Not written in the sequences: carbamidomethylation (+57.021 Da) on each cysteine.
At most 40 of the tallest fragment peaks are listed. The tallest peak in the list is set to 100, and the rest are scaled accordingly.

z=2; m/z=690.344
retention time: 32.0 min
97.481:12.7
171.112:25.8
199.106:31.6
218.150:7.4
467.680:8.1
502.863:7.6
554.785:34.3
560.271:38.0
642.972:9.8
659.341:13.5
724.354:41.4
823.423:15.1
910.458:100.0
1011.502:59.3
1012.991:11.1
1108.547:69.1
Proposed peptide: GDVPTSVTNQYAK (prob. 99%)
Calculated monoisotopic mass: 1378.6729 Da; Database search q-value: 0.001; Measured neutral mass: 1378.673 Da
Explained peaks:
910.46,y8
1108.55,y10
1011.50,y9
724.35,y6
554.79,y10^2
199.11,int PT
171.11,int PT-CO
823.42,y7
218.15,y2

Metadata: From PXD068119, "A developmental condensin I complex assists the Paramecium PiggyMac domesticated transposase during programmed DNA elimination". Sample species: Paramecium tetraurelia. Cleaved with trypsin. Instrument of acquisition: timsTOF Pro 2.